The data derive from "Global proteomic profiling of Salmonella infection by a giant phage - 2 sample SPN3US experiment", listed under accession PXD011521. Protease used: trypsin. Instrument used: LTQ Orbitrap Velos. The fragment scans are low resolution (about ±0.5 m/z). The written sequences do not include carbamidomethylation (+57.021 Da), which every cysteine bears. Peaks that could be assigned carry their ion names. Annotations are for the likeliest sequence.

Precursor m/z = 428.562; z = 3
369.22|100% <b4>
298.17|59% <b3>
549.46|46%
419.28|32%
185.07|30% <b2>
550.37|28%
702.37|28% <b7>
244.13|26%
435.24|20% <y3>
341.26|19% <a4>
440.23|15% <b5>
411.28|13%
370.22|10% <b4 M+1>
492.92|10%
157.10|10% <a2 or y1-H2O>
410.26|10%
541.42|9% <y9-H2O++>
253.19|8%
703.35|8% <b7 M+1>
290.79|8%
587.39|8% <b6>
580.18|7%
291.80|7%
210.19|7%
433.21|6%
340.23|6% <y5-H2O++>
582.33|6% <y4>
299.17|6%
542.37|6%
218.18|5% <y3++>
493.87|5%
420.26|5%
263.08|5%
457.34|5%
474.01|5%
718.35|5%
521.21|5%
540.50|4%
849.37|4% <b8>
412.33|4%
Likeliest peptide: ALLAAFDFP(+15.99)FR [0.70]